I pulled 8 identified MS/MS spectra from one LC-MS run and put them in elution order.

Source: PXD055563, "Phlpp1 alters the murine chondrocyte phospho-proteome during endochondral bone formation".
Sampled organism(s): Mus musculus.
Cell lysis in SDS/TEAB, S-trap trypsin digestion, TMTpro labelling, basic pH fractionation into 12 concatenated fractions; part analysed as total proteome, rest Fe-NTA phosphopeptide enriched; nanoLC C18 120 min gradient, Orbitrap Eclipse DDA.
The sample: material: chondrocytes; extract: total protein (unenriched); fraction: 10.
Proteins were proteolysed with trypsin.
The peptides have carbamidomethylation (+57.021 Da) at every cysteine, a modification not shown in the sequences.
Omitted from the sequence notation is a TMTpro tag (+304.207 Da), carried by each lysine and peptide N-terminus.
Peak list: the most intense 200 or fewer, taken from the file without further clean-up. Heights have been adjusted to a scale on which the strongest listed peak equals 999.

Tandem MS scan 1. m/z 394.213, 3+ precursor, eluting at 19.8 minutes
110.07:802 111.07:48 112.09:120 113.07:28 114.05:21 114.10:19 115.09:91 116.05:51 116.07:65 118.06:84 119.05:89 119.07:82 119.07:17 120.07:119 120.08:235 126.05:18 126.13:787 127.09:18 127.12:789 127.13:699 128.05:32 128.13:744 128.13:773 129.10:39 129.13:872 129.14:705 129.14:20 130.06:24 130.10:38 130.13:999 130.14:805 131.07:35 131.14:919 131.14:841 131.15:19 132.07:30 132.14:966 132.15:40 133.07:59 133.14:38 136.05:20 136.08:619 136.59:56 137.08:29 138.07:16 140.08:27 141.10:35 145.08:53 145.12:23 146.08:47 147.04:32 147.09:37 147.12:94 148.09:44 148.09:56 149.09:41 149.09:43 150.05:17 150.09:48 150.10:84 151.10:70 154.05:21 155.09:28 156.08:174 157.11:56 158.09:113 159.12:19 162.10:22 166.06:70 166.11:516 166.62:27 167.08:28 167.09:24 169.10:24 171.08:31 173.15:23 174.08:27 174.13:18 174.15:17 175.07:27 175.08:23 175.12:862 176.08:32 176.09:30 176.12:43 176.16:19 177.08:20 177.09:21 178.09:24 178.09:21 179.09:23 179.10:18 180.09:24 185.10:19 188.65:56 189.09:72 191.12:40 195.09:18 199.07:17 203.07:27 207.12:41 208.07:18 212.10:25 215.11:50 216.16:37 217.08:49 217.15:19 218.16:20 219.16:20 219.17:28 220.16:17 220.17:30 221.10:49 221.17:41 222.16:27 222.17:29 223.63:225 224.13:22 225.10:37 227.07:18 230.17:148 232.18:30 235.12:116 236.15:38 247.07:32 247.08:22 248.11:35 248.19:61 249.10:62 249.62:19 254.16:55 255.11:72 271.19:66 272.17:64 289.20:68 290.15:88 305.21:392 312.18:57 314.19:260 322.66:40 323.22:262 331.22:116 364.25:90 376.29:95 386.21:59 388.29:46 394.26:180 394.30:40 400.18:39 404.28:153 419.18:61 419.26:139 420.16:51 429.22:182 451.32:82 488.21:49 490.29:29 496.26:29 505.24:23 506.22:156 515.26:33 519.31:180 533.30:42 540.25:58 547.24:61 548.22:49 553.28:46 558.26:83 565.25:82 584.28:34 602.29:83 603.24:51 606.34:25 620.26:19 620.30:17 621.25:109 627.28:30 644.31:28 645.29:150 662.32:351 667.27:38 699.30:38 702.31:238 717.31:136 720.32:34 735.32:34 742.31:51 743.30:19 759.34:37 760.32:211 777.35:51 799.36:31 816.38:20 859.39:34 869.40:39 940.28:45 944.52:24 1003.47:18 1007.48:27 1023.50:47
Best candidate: VDSEDRR
Est. probability: 0.95
Alternatives: none found
PTMs: only the fixed ones; Protein: Ubiquitin carboxyl-terminal hydrolase 39 (Usp39, Q3TIX9); Stretches of unproven order: none
Interpreted peaks: 112.09 imm R-17, 126.13 reporter ion, 127.12 reporter ion, 127.13 reporter ion, 128.13 reporter ion, 128.13 reporter ion, 129.13 reporter ion, 129.14 reporter ion, 129.14 reporter ion, 130.13 reporter ion, 130.14 reporter ion, 131.14 reporter ion, 131.14 reporter ion, 131.15 reporter ion, 132.14 reporter ion, 132.15 reporter ion, 133.14 reporter ion, 157.11 y1-18, 158.09 y1-17, 166.11 y2(2+), 166.62 y2(2+) isotope, 175.12 y1, 176.12 y1 isotope, 215.11 y3-17(2+), 223.63 y3(2+), 224.13 y3(2+) isotope, 305.21 intact tag, 314.19 y2-17, 322.66 y5-18(2+), 331.22 y2, 376.29 a1, 404.28 b1, 429.22 y3-17, 488.21 int(SEDR), 519.31 b2, 558.26 y4-17, 606.34 b3, 644.31 y5-18, 645.29 y5-17, 662.32 y5, 759.34 y6-18, 760.32 y6-17, 777.35 y6

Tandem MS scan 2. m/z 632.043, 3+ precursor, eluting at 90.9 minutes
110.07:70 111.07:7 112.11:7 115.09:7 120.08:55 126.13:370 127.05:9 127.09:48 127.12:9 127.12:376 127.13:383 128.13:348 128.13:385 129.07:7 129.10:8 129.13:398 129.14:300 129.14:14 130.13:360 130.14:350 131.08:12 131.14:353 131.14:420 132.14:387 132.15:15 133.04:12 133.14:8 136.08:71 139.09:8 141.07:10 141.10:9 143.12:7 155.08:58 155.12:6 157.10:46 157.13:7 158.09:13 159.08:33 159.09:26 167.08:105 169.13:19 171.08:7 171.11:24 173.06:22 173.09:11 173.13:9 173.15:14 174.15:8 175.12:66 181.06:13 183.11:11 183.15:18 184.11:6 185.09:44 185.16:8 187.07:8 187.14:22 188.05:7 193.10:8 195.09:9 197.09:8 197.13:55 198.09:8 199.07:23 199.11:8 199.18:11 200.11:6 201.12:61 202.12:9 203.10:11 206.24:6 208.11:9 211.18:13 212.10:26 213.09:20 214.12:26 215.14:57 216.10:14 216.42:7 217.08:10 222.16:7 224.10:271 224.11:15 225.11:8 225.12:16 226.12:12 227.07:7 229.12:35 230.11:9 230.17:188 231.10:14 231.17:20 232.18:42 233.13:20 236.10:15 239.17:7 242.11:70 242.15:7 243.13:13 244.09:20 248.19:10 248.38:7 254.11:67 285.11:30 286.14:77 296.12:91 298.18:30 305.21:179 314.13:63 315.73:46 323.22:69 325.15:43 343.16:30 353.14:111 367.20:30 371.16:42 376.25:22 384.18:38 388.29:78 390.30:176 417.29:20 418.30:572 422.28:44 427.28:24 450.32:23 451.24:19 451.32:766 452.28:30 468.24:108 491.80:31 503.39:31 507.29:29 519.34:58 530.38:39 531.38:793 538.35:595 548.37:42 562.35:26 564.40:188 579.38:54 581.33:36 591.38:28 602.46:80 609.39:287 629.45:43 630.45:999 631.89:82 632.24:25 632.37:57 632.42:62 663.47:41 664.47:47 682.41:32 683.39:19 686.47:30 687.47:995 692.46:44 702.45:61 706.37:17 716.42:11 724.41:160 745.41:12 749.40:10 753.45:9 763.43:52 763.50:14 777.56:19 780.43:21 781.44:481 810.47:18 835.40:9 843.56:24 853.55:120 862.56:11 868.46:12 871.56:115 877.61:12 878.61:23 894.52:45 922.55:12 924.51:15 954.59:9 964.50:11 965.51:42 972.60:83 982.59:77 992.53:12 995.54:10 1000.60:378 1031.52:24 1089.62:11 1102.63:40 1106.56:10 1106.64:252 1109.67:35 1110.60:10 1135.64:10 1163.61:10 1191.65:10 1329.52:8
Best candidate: ILVGPSEIGDASK
Est. probability: 0.99
Alternatives: none found
PTMs: only the fixed ones; Protein: Filamin-C (Flnc, Q8VHX6); Stretches of unproven order: V3-G4
Interpreted peaks: 126.13 reporter ion, 127.09 int(GP-28), 127.12 reporter ion, 127.12 reporter ion, 127.13 reporter ion, 128.13 reporter ion, 128.13 reporter ion, 129.10 int(VG-28), 129.13 reporter ion, 129.14 reporter ion, 129.14 reporter ion, 130.13 reporter ion, 130.14 reporter ion, 131.08 int(AS-28), 131.14 reporter ion, 131.14 reporter ion, 132.14 reporter ion, 132.15 reporter ion, 133.14 reporter ion, 141.07 int(AS-18), 143.12 int(IG-28), 155.08 int(GP), 157.10 int(VG), 159.08 int(AS), 167.08 int(PS-18), 171.11 int(IG), 173.06 int(GD), 185.09 int(PS), 187.07 int(DA), 199.07 int(SE-18), 215.14 int(EI-28), 217.08 int(SE), 224.10 int(GPS-18), 225.11 int(GPS-18) isotope, 225.12 int(EI-18), 242.11 int(GPS), 243.13 int(EI), 244.09 int(GDA), 286.14 int(IGD), 296.12 int(PSE-18), 305.21 intact tag, 314.13 int(PSE), 371.16 int(GPSE), 390.30 a1, 418.30 b1, 451.32 y1, 503.39 a2, 531.38 b2, 538.35 y2, 591.38 y3-18, 602.46 a3, 609.39 y3, 687.47 b4, 724.41 y4, 763.43 y5-18, 781.44 y5, 843.56 a6, 853.55 b6-18, 871.56 b6, 894.52 y6, 972.60 a7, 982.59 b7-18, 1000.60 b7, 1110.60 y8

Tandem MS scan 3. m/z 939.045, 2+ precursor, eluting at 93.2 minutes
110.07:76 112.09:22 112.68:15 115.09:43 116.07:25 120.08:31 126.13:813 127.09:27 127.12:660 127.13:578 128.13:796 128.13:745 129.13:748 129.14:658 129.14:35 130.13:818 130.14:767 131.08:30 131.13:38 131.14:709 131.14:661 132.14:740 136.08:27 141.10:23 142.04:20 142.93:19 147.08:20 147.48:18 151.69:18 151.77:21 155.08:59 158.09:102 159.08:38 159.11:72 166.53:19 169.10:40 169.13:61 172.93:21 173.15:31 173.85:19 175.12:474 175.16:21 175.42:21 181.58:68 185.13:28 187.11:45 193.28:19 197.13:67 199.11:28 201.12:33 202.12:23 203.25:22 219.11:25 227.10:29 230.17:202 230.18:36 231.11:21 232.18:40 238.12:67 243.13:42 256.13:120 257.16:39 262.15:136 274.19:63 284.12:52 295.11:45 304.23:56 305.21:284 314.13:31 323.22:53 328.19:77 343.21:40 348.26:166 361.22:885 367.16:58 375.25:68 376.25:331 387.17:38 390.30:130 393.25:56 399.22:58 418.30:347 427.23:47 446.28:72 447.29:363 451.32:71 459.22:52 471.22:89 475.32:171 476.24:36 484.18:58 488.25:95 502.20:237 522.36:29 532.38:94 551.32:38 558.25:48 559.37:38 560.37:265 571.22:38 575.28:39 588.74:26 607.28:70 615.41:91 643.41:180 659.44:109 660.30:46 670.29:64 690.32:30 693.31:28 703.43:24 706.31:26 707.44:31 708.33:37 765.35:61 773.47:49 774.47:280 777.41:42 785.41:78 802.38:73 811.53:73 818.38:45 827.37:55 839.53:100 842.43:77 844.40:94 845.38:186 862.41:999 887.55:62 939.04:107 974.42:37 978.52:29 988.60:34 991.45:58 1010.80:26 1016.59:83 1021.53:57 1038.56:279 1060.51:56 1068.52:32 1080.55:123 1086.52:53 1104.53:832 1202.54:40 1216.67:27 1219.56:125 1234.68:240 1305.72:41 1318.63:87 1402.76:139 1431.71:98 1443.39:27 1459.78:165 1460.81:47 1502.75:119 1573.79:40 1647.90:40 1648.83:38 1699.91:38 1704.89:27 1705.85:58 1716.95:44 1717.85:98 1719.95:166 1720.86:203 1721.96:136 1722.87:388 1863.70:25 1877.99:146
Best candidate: LGPAPVPVGPLSPESR
Est. probability: 0.99
Alternatives: none found
PTMs: only the fixed ones; Protein: ADP-dependent glucokinase (Adpgk, Q8VDL4); Stretches of unproven order: P5-V6, P7-V8, P10-L11, P13-E14
Interpreted peaks: 112.09 imm R-17, 126.13 reporter ion, 127.12 reporter ion, 127.13 reporter ion, 128.13 reporter ion, 128.13 reporter ion, 129.13 reporter ion, 129.14 reporter ion, 129.14 reporter ion, 130.13 reporter ion, 130.14 reporter ion, 131.13 reporter ion, 131.14 reporter ion, 131.14 reporter ion, 132.14 reporter ion, 158.09 y1-17, 175.12 y1, 262.15 y2, 305.21 intact tag, 314.13 int(SPE), 390.30 a1, 418.30 b1, 471.22 y4-17, 475.32 b2, 488.25 y4, 551.32 int(PVGPLS), 558.25 y5-17, 575.28 y5, 615.41 a4, 643.41 b4, 785.41 y7, 811.53 a6, 839.53 b6, 842.43 y8, 939.04 parent(2+), 1021.53 y10-17, 1038.56 y10, 1216.67 y12-18, 1234.68 y12, 1305.72 y13, 1402.76 y14, 1459.78 y15

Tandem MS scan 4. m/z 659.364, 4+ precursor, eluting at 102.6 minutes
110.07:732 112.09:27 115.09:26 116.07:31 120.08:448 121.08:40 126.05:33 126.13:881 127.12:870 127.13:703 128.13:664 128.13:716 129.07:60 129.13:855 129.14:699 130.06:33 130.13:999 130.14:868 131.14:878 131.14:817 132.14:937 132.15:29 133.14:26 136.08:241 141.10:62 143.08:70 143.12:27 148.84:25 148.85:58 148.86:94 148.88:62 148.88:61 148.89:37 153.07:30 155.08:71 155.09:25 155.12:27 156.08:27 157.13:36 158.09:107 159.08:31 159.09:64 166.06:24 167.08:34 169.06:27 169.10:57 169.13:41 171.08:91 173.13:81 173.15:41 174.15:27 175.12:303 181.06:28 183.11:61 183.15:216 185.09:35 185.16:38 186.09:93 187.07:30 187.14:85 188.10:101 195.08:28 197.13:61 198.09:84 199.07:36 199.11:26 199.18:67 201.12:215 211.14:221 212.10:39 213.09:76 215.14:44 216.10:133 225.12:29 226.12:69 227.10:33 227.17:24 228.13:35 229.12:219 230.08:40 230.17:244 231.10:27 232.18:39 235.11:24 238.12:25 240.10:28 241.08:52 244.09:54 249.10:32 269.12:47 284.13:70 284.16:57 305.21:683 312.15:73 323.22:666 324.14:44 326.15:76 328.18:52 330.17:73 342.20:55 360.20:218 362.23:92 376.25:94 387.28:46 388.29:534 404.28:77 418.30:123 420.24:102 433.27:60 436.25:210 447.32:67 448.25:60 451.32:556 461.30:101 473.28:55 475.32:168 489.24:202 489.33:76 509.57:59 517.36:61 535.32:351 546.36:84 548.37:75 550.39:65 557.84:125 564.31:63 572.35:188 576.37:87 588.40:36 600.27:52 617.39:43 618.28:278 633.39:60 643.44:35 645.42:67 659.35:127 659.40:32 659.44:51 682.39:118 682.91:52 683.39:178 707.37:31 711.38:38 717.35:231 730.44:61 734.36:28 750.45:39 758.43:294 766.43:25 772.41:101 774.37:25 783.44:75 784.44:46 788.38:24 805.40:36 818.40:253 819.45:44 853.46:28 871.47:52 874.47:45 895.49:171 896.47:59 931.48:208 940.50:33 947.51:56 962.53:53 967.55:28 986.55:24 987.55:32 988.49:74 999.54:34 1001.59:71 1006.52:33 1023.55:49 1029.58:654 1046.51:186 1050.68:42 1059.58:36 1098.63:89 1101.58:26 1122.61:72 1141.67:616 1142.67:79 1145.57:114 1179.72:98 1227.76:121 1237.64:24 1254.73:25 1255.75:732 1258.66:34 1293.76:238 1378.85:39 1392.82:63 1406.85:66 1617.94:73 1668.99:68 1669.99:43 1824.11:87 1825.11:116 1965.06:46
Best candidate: NTLDLIAPSPADVQHWVQGLR
Est. probability: 0.90
Alternatives: none found
PTMs: only the fixed ones; Protein: 1-phosphatidylinositol 4,5-bisphosphate phosphodiesterase delta-1 (Plcd1, Q8R3B1); Stretches of unproven order: N1-L3, D4-A11, Q18-L20
Interpreted peaks: 110.07 imm H, 112.09 imm R-17, 126.13 reporter ion, 127.12 reporter ion, 127.13 reporter ion, 128.13 reporter ion, 128.13 reporter ion, 129.13 reporter ion, 129.14 reporter ion, 130.13 reporter ion, 130.14 reporter ion, 131.14 reporter ion, 131.14 reporter ion, 132.14 reporter ion, 132.15 reporter ion, 133.14 reporter ion, 158.09 y1-17, 159.09 imm W, 175.12 y1, 305.21 intact tag, 448.25 y7(2+), 473.28 y4, 572.35 y5, 633.39 b3, 758.43 y6, 895.49 y7, 1006.52 y8-17, 1023.55 y8, 1122.61 y9, 1237.64 y10

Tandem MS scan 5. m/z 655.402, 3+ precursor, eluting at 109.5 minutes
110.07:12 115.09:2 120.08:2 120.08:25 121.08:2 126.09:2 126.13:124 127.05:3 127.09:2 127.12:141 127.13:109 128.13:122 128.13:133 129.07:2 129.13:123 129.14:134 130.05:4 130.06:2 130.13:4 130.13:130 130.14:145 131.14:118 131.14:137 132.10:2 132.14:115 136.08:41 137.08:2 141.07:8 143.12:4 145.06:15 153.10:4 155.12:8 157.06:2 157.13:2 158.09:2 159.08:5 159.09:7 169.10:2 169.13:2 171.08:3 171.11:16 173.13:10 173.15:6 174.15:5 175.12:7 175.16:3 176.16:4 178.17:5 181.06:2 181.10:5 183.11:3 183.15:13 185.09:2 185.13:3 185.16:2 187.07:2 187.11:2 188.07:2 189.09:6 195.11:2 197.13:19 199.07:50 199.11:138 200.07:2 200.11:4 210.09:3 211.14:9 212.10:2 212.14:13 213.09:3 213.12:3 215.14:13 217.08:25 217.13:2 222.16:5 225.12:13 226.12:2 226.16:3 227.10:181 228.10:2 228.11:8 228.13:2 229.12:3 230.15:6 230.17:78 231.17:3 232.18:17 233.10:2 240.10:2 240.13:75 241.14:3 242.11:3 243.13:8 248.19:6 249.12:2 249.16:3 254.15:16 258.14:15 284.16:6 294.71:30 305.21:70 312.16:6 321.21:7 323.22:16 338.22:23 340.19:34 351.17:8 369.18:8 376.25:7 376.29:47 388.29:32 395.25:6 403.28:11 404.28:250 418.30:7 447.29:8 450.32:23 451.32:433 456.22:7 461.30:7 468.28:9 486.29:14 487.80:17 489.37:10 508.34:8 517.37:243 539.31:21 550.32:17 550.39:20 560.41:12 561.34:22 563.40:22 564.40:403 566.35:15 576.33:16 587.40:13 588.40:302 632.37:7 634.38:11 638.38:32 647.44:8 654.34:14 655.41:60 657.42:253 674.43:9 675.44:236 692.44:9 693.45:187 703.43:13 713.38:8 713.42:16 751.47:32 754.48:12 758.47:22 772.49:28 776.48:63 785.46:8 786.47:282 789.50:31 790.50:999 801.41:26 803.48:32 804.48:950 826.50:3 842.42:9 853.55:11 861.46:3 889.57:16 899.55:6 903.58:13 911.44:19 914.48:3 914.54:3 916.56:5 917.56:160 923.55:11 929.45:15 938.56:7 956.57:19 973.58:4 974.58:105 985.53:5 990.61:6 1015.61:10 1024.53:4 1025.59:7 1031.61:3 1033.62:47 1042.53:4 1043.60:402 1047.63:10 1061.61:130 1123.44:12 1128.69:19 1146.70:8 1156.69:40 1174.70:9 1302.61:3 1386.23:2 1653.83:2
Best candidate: VIASELGSLPELK
Est. probability: 0.99
Alternatives: none found
PTMs: only the fixed ones; Protein: Leucine--tRNA ligase, cytoplasmic (Lars1, Q8BMJ2); Stretches of unproven order: none
Interpreted peaks: 126.13 reporter ion, 127.05 int(GS-18), 127.12 reporter ion, 127.13 reporter ion, 128.13 reporter ion, 128.13 reporter ion, 129.13 reporter ion, 129.14 reporter ion, 130.13 reporter ion, 130.13 reporter ion, 130.14 reporter ion, 131.14 reporter ion, 131.14 reporter ion, 132.14 reporter ion, 141.07 int(AS-18), 143.12 int(LG-28), 145.06 int(GS), 157.13 int(IA-28), 159.08 int(AS), 171.11 int(LG), 183.15 int(LP-28), 185.13 int(IA), 189.09 int(SE-28), 199.07 int(SE-18), 199.11 int(PE-28), 200.07 int(SE-18) isotope, 200.11 int(PE-28) isotope, 211.14 int(LP), 215.14 int(EL-28), 217.08 int(SE), 225.12 int(EL-18), 226.16 y1(2+), 227.10 int(PE), 228.11 int(PE) isotope, 240.13 int(LGS-18), 241.14 int(LGS-18) isotope, 243.13 int(EL), 258.14 int(LGS), 305.21 intact tag, 338.22 y3-18(2+), 340.19 int(LPE), 376.29 a1, 404.28 b1, 451.32 y1, 489.37 a2, 517.37 b2, 560.41 a3, 564.40 y2, 588.40 b3, 647.44 a4, 657.42 b4-18, 675.44 b4, 693.45 y3, 772.49 y4-18, 776.48 a5, 786.47 b5-18, 790.50 y4, 804.48 b5, 889.57 a6, 899.55 b6-18, 903.58 y5, 917.56 b6, 956.57 b7-18, 973.58 y6-17, 974.58 b7, 990.61 y6, 1033.62 a8, 1043.60 b8-18, 1047.63 y7, 1061.61 b8, 1146.70 a9, 1156.69 b9-18, 1174.70 b9

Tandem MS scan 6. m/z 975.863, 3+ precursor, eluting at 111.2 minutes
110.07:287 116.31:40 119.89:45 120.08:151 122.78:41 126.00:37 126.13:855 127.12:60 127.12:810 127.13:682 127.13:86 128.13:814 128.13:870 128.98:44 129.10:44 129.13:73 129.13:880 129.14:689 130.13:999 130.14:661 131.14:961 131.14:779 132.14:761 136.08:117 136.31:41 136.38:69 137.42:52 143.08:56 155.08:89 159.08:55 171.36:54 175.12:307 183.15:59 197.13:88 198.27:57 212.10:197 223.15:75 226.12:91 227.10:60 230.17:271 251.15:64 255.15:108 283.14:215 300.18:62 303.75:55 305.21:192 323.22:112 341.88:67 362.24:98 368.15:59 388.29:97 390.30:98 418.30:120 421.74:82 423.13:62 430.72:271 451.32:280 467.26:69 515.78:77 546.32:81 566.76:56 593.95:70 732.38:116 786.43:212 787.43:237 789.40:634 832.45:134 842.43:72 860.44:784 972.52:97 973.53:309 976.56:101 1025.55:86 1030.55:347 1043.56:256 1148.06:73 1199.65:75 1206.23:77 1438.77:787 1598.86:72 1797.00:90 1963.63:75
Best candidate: GPSADGALGVSISAPGGAIASVPNWTLR
Est. probability: 0.90
Alternatives: none found
PTMs: only the fixed ones; Protein: Tripeptidyl-peptidase 2 (Tpp2, Q64514); Stretches of unproven order: P2-S3, A4-D5, V10-A14, P15-I19, S21-V22, P23-L27
Interpreted peaks: 126.13 reporter ion, 127.12 reporter ion, 127.12 reporter ion, 127.13 reporter ion, 127.13 reporter ion, 128.13 reporter ion, 128.13 reporter ion, 129.13 reporter ion, 129.13 reporter ion, 129.14 reporter ion, 130.13 reporter ion, 130.14 reporter ion, 131.14 reporter ion, 131.14 reporter ion, 132.14 reporter ion, 155.08 int(PG), 159.08 int(SA), 175.12 y1, 197.13 int(VP), 212.10 int(PN), 226.12 int(APG), 283.14 int(APGG), 305.21 intact tag, 362.24 b1, 467.26 int(PGGAIA), 546.32 b3, 732.38 b5, 786.43 y6, 789.40 b6, 832.45 a7, 842.43 b7-18, 860.44 b7, 972.52 y8, 973.53 b8, 1025.55 y9-18, 1030.55 b9, 1043.56 y9, 1438.77 y14

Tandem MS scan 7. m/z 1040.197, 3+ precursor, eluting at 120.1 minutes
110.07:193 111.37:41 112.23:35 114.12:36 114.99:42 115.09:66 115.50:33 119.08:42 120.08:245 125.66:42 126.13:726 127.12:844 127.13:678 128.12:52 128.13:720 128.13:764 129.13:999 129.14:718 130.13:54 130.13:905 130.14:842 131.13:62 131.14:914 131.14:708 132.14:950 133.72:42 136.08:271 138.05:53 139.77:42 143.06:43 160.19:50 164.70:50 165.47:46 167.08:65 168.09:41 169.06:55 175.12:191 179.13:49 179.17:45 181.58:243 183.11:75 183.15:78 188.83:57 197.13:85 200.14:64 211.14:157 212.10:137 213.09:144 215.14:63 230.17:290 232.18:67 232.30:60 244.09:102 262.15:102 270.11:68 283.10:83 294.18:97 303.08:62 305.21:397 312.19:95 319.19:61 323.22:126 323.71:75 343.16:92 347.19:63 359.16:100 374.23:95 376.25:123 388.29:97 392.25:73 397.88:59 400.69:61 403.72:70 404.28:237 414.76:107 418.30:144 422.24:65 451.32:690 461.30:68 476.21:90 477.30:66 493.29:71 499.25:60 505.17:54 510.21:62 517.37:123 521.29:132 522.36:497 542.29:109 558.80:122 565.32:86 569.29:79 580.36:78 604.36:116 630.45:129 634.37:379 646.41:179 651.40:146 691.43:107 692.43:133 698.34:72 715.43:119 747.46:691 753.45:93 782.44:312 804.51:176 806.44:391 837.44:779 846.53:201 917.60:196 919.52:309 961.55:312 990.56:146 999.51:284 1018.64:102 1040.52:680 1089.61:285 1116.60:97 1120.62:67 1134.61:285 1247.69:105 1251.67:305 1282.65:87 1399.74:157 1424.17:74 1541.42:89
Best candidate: VLECLASGIVMPDGSGIYDPCEK
Est. probability: 0.99
Alternatives: none found
PTMs: only the fixed ones; Protein: Interleukin enhancer-binding factor 3 (Ilf3, Q9Z1X4); Stretches of unproven order: S7-G8, V10-D19, P20-C21
Interpreted peaks: 126.13 reporter ion, 127.12 reporter ion, 127.13 reporter ion, 128.12 reporter ion, 128.13 reporter ion, 128.13 reporter ion, 129.13 reporter ion, 129.14 reporter ion, 130.13 reporter ion, 130.13 reporter ion, 130.14 reporter ion, 131.13 reporter ion, 131.14 reporter ion, 131.14 reporter ion, 132.14 reporter ion, 136.08 imm Y, 270.11 int(PDG), 305.21 intact tag, 404.28 b1, 451.32 y1, 517.37 b2, 580.36 y2, 646.41 b3, 806.44 b4, 837.44 y4, 919.52 b5, 990.56 b6, 1116.60 b8-18, 1134.61 b8, 1247.69 b9
Looks chimeric with: SELLVDQYFPLTQEELEMEAK (3+), giving 521.29 b2, 522.36 y2, 634.37 b3, 651.40 y3, 747.46 b4, 782.44 y4, 846.53 b5, 961.55 b6, 1089.61 b7, 1282.65 y8, 1399.74 b9

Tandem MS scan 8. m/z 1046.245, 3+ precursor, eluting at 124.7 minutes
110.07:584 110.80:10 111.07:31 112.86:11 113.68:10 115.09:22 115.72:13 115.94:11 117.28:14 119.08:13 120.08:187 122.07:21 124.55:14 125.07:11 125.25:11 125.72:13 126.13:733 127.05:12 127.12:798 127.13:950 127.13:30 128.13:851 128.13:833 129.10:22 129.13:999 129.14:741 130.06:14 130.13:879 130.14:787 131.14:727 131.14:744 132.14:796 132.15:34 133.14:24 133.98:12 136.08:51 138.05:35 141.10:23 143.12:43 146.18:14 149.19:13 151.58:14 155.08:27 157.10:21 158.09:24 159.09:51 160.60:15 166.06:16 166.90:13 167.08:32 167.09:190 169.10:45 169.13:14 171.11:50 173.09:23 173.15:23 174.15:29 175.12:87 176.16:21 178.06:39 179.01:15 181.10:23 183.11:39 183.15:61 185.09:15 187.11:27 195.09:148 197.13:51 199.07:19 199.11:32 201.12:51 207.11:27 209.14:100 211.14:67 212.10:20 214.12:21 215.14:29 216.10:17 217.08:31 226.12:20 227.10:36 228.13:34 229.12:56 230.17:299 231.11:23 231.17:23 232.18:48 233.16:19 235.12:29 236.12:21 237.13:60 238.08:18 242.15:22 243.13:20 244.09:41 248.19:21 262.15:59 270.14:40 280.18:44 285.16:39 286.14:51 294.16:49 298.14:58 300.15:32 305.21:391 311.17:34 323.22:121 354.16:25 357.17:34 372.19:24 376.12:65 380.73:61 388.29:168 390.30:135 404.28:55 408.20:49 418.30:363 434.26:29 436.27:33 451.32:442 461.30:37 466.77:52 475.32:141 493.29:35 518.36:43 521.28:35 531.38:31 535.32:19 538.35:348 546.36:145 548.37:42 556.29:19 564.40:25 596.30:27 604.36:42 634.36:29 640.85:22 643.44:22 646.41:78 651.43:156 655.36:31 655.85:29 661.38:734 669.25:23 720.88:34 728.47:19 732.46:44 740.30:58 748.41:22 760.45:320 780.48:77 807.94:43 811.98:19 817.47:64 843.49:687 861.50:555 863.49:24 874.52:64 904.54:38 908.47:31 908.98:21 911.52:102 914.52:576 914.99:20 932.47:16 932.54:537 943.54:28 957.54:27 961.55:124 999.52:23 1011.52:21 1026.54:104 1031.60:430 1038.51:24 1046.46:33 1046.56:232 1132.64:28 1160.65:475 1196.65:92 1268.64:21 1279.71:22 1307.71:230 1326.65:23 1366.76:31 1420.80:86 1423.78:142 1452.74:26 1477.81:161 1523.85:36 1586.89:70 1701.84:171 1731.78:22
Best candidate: LGADVTAVEFLGHVGGIGIDMEISK
Est. probability: 0.99
Alternatives: none found
PTMs: only the fixed ones; Protein: Dihydrolipoyl dehydrogenase, mitochondrial (Dld, O08749); Stretches of unproven order: G16-I17, G18-I19
Interpreted peaks: 110.07 imm H, 111.07 imm H isotope, 120.08 imm F, 126.13 reporter ion, 127.12 reporter ion, 127.13 reporter ion, 127.13 reporter ion, 128.13 reporter ion, 128.13 reporter ion, 129.10 int(VG-28), 129.13 reporter ion, 129.14 reporter ion, 130.13 reporter ion, 130.14 reporter ion, 131.14 reporter ion, 131.14 reporter ion, 132.14 reporter ion, 132.15 reporter ion, 133.14 reporter ion, 143.12 int(AV-28), 155.08 int(TA-18), 157.10 int(VG), 167.09 int(GH-28), 171.11 int(AV), 173.09 int(TA), 183.11 int(VT-18), 195.09 int(GH), 201.12 int(VT), 209.14 int(HV-28), 214.12 int(VGG), 215.14 int(EI-28), 228.13 int(GGI), 229.12 int(VE), 237.13 int(HV), 243.13 int(EI), 244.09 int(GAD), 285.16 int(GGIG), 286.14 int(ADV), 294.16 int(GHV), 300.15 int(AVE), 305.21 intact tag, 376.12 int(DME), 390.30 a1, 418.30 b1, 451.32 y1, 475.32 b2, 518.36 a3, 538.35 y2, 546.36 b3, 651.43 y3, 661.38 b4, 732.46 a5, 760.45 b5, 780.48 y4, 807.94 b13(2+), 843.49 b6-18, 861.50 b6, 904.54 a7, 911.52 y5, 914.52 b7-18, 932.54 b7, 1026.54 y6, 1031.60 b8, 1132.64 a9, 1160.65 b9, 1196.65 y8, 1307.71 b10, 1366.76 y10, 1420.80 b11, 1423.78 y11, 1477.81 b12